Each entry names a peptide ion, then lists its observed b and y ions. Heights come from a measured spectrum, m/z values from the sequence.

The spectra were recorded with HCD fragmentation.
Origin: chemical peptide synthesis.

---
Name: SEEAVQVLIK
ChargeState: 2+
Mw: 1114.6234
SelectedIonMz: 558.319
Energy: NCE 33
mz: [147.113, 217.082, 260.197, 346.124, 350.242, 373.281, 417.162, 472.349, 516.230, 600.408, 644.289, 699.476, 743.357, 770.513, 899.556, 1028.599]
intensity: [220, 999, 180, 250, 40, 240, 150, 220, 20, 340, 10, 400, 30, 490, 739, 10]
label: ["y1", "b2", "y2", "b3", "y6^2", "y3", "b4", "y4", "b5", "y5", "b6", "y6", "b7", "y7", "y8", "y9"]

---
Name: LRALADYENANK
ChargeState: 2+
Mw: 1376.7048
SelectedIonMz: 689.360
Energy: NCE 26
mz: [147.113, 261.156, 270.192, 332.193, 341.230, 402.224, 446.236, 454.314, 466.745, 523.767, 525.351, 559.285, 575.278, 616.307, 632.818, 640.378, 738.342, 803.441, 853.369, 924.406, 932.484, 1037.490, 1046.526, 1108.527, 1117.564, 1231.607]
intensity: [330, 539, 120, 210, 40, 30, 340, 110, 70, 180, 170, 210, 70, 50, 30, 999, 599, 240, 80, 80, 539, 30, 310, 140, 559, 360]
label: ["y1", "y2", "b2", "y3", "b3", "b7^2", "y4", "b4", "b8^2", "b9^2", "b5", "b10^2", "y5", "b11^2", "y11^2", "b6", "y6", "b7", "y7", "y8", "b8", "y9", "b9", "y10", "b10", "b11"]

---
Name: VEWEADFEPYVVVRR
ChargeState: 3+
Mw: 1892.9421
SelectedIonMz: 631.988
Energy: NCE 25
mz: [175.119, 229.118, 415.198, 444.774, 509.296, 544.240, 582.830, 640.343, 675.862, 740.383, 833.423, 897.944]
intensity: [20, 260, 40, 50, 40, 20, 150, 200, 519, 400, 999, 110]
label: ["y1", "b2", "b3", "y7^2", "y8^2", "b4", "y9^2", "y10^2", "y11^2", "y12^2", "y13^2", "y14^2"]

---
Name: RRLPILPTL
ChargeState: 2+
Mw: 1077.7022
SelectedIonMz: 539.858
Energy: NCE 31
mz: [132.102, 233.150, 313.210, 318.719, 330.202, 375.261, 423.787, 426.294, 443.286, 474.311, 636.430, 653.423, 749.514]
intensity: [100, 190, 50, 130, 999, 549, 220, 90, 140, 310, 140, 90, 460]
label: ["y1", "y2", "b2", "b5^2", "y3", "b6^2", "b7^2", "b3", "y4", "b8^2", "b5", "y6", "b6"]

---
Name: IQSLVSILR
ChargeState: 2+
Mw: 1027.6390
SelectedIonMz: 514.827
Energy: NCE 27
mz: [175.119, 242.150, 288.203, 329.182, 401.287, 442.266, 458.285, 488.319, 587.388, 700.472, 787.504, 915.562]
intensity: [20, 330, 20, 70, 20, 10, 50, 160, 160, 100, 999, 70]
label: ["y1", "b2", "y2", "b3", "y3", "b4", "y8^2", "y4", "y5", "y6", "y7", "y8"]

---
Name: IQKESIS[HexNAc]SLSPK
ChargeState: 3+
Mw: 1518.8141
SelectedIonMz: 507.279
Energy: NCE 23
mz: [147.113, 242.150, 244.166, 331.198, 350.205, 370.245, 444.282, 499.287, 531.314, 639.843, 699.404, 703.872, 821.425]
intensity: [30, 999, 360, 240, 40, 120, 30, 250, 110, 260, 180, 190, 100]
label: ["y1", "b2", "y2", "y3", "b6^2", "b3", "y4", "b4", "y5", "y10^2", "b6", "y11^2", "y6"]

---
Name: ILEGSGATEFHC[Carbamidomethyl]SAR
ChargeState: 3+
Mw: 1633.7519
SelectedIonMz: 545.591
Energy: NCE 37
mz: [175.119, 227.175, 246.156, 315.642, 333.188, 389.177, 453.698, 493.219, 504.222, 539.740, 568.251, 611.767, 630.278, 640.278, 704.799, 761.341, 777.346, 906.389, 1007.436, 1078.474, 1135.495, 1222.527, 1279.548]
intensity: [320, 480, 90, 220, 230, 180, 110, 759, 440, 130, 290, 200, 979, 330, 170, 60, 999, 639, 809, 170, 230, 100, 170]
label: ["y1", "b2", "y2", "y5^2", "y3", "y6^2", "y7^2", "y4", "y8^2", "y9^2", "y10^2", "y11^2", "y5", "y12^2", "y13^2", "y14^2", "y6", "y7", "y8", "y9", "y10", "y11", "y12"]

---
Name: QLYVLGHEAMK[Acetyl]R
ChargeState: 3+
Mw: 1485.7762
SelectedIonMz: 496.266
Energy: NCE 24
mz: [175.119, 242.150, 407.205, 435.716, 476.265, 492.258, 541.792, 547.302, 623.324, 676.345, 679.866, 813.404, 870.425, 983.509]
intensity: [30, 70, 150, 430, 50, 999, 470, 150, 769, 160, 100, 20, 50, 30]
label: ["y1", "b2", "y6^2", "y7^2", "y3", "y8^2", "y9^2", "y4", "y10^2", "y5", "y11^2", "y6", "y7", "y8"]

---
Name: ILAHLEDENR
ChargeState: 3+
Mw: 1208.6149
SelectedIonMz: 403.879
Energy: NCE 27
mz: [175.119, 227.175, 289.162, 418.204, 435.271, 456.712, 492.231, 533.231, 548.773, 662.274, 775.358, 912.417, 983.454]
intensity: [30, 50, 120, 120, 70, 999, 609, 150, 809, 430, 679, 70, 10]
label: ["y1", "b2", "y2", "y3", "b4", "y7^2", "y8^2", "y4", "y9^2", "y5", "y6", "y7", "y8"]

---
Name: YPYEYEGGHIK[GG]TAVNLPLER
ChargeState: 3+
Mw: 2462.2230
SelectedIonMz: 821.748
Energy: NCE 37
mz: [175.119, 261.123, 304.162, 514.298, 553.229, 627.382, 741.425, 752.933, 809.955, 840.494, 874.476, 911.531, 956.008, 1012.579, 1020.529, 1102.061, 1254.716, 1367.801]
intensity: [390, 609, 60, 769, 120, 190, 539, 160, 180, 310, 130, 500, 160, 999, 90, 160, 709, 340]
label: ["y1", "b2", "y2", "y4", "b4", "y5", "y6", "y12^2", "y14^2", "y7", "y15^2", "y8", "y16^2", "y9", "y17^2", "y18^2", "y10", "y11"]

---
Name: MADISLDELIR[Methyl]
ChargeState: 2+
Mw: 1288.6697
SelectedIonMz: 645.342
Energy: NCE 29
mz: [189.135, 203.085, 302.219, 318.112, 415.303, 431.196, 518.228, 544.345, 659.372, 772.456, 859.488, 972.572, 1087.599, 1158.636]
intensity: [40, 160, 30, 549, 30, 40, 40, 80, 220, 260, 999, 180, 390, 130]
label: ["y1", "b2", "y2", "b3", "y3", "b4", "b5", "y4", "y5", "y6", "y7", "y8", "y9", "y10"]

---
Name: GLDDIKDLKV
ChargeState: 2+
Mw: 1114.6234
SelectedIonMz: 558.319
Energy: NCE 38
mz: [118.086, 171.113, 246.181, 286.140, 359.265, 401.167, 415.753, 474.292, 514.251, 529.808, 602.387, 642.346, 715.471, 757.373, 830.498, 870.457, 945.525]
intensity: [170, 999, 629, 390, 290, 749, 40, 220, 160, 40, 380, 60, 220, 639, 160, 140, 340]
label: ["y1", "b2", "y2", "b3", "y3", "b4", "y7^2", "y4", "b5", "y9^2", "y5", "b6", "y6", "b7", "y7", "b8", "y8"]

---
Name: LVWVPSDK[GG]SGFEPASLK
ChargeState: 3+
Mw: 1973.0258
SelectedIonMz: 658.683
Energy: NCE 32
mz: [147.113, 213.160, 258.163, 260.197, 347.229, 399.239, 418.266, 498.307, 515.319, 644.361, 646.828, 690.344, 730.364, 738.870, 788.404, 791.430, 848.451, 935.483, 1177.621, 1292.648, 1379.680, 1476.733]
intensity: [80, 160, 310, 50, 40, 150, 30, 30, 240, 70, 20, 60, 60, 999, 100, 30, 150, 180, 40, 50, 50, 100]
label: ["y1", "b2", "y5^2", "y2", "y3", "b3", "y4", "b4", "y5", "y6", "y11^2", "y12^2", "b12^2", "y13^2", "y14^2", "y7", "y8", "y9", "y10", "y11", "y12", "y13"]

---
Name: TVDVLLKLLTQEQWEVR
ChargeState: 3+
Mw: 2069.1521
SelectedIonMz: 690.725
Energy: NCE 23
mz: [175.119, 201.123, 274.187, 316.150, 359.188, 403.230, 415.219, 487.738, 528.303, 538.262, 589.309, 594.804, 641.387, 651.346, 677.403, 715.394, 717.368, 741.432, 771.936, 828.478, 834.472, 846.410, 878.012, 882.566, 935.525, 974.469, 995.650, 1075.517, 1096.698, 1224.756]
intensity: [42, 305, 32, 116, 11, 42, 84, 21, 63, 126, 105, 11, 32, 21, 32, 84, 74, 32, 200, 252, 11, 84, 116, 42, 999, 42, 84, 32, 21, 11]
label: ["y1", "b2", "y2", "b3", "y5^2", "y3", "b4", "y7^2", "b5", "y8^2", "y4", "y9^2", "b6", "y10^2", "b12^2", "y11^2", "y5", "b13^2", "y12^2", "y13^2", "b14^2", "y6", "y14^2", "b8", "y15^2", "y7", "b9", "y8", "b10", "b11"]